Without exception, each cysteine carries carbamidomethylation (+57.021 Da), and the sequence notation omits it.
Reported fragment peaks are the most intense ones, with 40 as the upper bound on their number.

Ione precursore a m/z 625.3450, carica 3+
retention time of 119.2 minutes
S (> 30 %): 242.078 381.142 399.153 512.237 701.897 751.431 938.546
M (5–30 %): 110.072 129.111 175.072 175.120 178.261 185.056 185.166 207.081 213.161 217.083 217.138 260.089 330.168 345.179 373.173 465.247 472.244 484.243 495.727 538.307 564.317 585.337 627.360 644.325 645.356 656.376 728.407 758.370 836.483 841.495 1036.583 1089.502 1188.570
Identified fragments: y1 +R (175.12), y5 (627.36), y6 +T (728.41), y7 +L (841.50), y8 +P (938.55), y9^2+ +H (538.31), y11^2+ +VD (645.36), y12^2+ +I (701.90), y13^2+ +V (751.43), y15^2+ +GL (836.48), b3 +DSG (260.09), b4 +L (373.17), b5 +V (472.24), b2-H2O (185.06), b3-H2O (242.08), a2 (175.07), a4 (345.18), int(LV-CO) (185.17), int(LV) (213.16), int(IVDH) (465.25), H immonium (110.07)
Sequence: DSGLVIVDHPLTPVQQR
Probability: 0.99
Mods: none; Theoretical neutral mass: 1873.0058 Da; Precursor mass error: +3.9 ppm; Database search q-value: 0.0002; Protein match: GTPase HflX (hflX, Q2K8U5); Taxon: Rhizobium etli; Measured neutral mass: 1873.013 Da

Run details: The sample was prepared from Rhizobium etli CFN 42. Comparative proteomics of Rhizobium etli CFN42 grown free-living for 6 h in ammonium-succinate minimal medium versus bacteroids isolated from Phaseolus vulgaris nodules at 18 days post-inoculation. Protein profiles were used to identify condition-specific isoenzymes and to infer transcriptional regulatory networks for each state. Cells lysed in urea/CHAPS, reduced, alkylated with IAA, ethanol-precipitated, lysines chemically acetylated, trypsin-digested, SDC removed; nano-LC-MS/MS on Orbitrap, MaxQuant label-free identification. The sample: strain: CFN42; material: bacteroids from root nodules; setting: symbiosis with Phaseolus vulgaris; time: 18 days post-inoculation. The peptides result from digestion with trypsin. MS2 spectra: HCD, acquired on LTQ.